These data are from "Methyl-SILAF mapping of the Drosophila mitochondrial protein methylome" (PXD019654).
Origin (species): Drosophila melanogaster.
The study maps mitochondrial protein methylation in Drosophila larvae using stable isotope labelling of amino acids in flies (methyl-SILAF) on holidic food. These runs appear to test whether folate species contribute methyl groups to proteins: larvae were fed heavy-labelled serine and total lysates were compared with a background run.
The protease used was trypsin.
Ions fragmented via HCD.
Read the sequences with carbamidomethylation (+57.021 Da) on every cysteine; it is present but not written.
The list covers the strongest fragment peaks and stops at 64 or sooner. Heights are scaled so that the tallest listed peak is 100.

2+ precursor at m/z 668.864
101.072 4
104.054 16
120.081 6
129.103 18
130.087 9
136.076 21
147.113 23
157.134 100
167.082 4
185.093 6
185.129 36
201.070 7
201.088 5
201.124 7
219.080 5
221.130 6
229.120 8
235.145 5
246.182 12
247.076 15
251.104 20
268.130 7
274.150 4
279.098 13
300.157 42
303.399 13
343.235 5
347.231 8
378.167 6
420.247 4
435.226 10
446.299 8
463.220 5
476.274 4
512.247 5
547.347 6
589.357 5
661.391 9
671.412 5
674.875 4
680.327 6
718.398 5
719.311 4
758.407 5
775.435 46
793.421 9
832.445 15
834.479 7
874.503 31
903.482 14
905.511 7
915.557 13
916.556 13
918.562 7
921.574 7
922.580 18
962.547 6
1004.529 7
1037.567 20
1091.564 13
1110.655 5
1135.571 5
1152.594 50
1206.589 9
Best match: AIDYVNNTSIVK
How sure: 99%
Elemental formula: C59H97N15O20
Explained intensity: 62%
Bond coverage: 9 of 11
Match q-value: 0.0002
Protein: GM14349p (anon-WO0153538.36, Q9VAC1)
Position in protein: 330-341
Protein's organism: Drosophila melanogaster
Observed mass: 1335.713 Da
Peptide ends: one end was not made by the enzyme
Order taken from the database: A1-I2, S9-I10
What each peak is: y1-18 at 129.103 | y1-17 at 130.087 | Y immonium at 136.076 | y1 at 147.113 | a2 at 157.134 | b2 at 185.129 | SI internal at 201.124 | ID internal at 229.120 | y2 at 246.182 | DY-28 internal at 251.104 | DY internal at 279.098 | b3 at 300.157 | DYV internal at 378.167 | a4 at 435.226 | y4 at 446.299 | b4 at 463.220 | y5 at 547.347 | y6 at 661.391 | y7-17 at 758.407 | y7 at 775.435 | y8 at 874.503 | y9 at 1037.567 | y10-17 at 1135.571 | y10 at 1152.594